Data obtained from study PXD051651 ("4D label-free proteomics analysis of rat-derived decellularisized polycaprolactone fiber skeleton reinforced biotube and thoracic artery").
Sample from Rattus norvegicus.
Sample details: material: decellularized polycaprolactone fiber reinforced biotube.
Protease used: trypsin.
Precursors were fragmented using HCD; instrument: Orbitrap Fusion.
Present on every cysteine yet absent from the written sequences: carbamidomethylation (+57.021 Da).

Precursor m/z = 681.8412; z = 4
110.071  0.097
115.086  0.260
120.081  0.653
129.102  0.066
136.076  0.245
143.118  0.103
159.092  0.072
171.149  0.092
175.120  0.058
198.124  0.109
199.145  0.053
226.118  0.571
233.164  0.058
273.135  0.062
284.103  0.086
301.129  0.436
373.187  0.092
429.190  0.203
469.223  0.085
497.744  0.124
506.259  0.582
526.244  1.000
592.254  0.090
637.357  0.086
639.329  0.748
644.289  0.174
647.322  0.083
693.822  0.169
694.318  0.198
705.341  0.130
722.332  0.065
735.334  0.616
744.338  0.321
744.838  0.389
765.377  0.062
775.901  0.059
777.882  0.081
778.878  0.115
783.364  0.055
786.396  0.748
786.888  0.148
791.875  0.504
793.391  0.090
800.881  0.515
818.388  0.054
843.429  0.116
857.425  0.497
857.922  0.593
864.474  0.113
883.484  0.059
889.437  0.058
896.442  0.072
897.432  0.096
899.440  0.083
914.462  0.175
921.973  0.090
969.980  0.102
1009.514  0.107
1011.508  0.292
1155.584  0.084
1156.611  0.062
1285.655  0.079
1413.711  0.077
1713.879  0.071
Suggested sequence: YHQYIVECHGVTLLPQFLGMYR [near certain, 99%]
Modifications: only the fixed ones | Formula: C126H186N32O32S2 | Calculated mass: 2723.3352 Da | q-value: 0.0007 | Order not fixed by the main ion series: Y1-H2, V6-E7, C8-G10, M20-Y21
Peak assignments:
immonium H 110.07
immonium F 120.08
immonium Y 136.08
y1+ 175.12
internal-PQ-CO 198.12
internal-PQ 226.12
a2+ 273.14
b2+ 301.13
internal-PQF 373.19
b3+ 429.19
y3+ 469.22
y8-NH3++ 497.74
y8++ 506.26
y4+ 526.24
b4+ 592.25
y5+ 639.33
b10++ 644.29
b11++ 693.82
b11++ isotope 694.32
b5+ 705.34
b12-H2O++ 735.33
b12++ 744.34
b12++ isotope 744.84
y6+ 786.40
b13-H2O++ 791.88
b13++ 800.88
b14++ 857.43
b14++ isotope 857.92
y15++ 896.44
y7-NH3+ 897.43
y7+ 914.46
b16++ 969.98
y8+ 1011.51